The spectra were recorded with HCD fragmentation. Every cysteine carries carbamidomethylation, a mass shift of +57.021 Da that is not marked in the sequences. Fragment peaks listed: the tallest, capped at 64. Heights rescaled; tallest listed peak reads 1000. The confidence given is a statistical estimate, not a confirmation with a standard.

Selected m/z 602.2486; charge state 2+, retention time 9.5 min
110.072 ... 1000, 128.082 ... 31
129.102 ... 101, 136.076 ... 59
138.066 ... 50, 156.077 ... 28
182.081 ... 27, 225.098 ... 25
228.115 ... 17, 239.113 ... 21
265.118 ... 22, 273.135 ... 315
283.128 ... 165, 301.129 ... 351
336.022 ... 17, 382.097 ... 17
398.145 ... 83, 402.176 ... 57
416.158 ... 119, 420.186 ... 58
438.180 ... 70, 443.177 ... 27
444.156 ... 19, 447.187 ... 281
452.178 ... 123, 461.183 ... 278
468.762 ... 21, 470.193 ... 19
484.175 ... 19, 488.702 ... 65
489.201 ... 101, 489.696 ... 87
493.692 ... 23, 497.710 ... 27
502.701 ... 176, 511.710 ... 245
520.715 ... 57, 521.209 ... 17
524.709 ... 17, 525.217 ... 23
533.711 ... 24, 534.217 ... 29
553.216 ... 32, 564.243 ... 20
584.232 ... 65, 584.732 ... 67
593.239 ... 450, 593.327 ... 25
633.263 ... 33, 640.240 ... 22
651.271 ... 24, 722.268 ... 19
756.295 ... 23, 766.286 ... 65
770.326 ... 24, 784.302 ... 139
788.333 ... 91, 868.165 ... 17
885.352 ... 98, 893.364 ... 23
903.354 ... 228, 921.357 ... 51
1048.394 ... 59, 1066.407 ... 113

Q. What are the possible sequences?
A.
1) HYN(+0.98)HSGSHTY (confident)

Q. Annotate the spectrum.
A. 182.081 = y1, 283.128 = y2, 420.186 = y3, 564.243 = y5, 651.271 = y6, 788.333 = y7, 903.354 = y8, 452.178 = y8^2, 1066.407 = y9, 533.711 = y9^2, 301.129 = b2, 416.158 = b3, 553.216 = b4, 640.240 = b5, 784.302 = b7, 921.357 = b8, 461.183 = b8^2, 511.710 = b9^2, 265.118 = y2-H2O, 402.176 = y3-H2O, 489.201 = y4-H2O, 633.263 = y6-H2O, 770.326 = y7-H2O, 885.352 = y8-H2O, 443.177 = y8-H2O^2, 1048.394 = y9-H2O, 524.709 = y9-H2O^2, 398.145 = b3-H2O, 766.286 = b7-H2O, 502.701 = b9-H2O^2, 273.135 = a2, 525.217 = a4, 893.364 = a8, 593.239 = parent-H2O^2, 225.098 = int. HS, 239.113 = int. HT, 110.072 = imm H, 136.076 = imm Y, 534.217 = y9^2 isotope

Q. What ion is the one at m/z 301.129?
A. Peak at m/z 301.129, assigned b2: the first 2 residues (HY), charge 1+.

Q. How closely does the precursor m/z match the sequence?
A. The theoretical m/z is 602.2443, which gives an error of +7.1 ppm.

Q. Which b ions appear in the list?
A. b2, b3, b4, b5, b7, b8 and b9.

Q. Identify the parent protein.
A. Major histocompatibility complex class I-related protein 1 (MR1, Q95460), residues 105 to 114.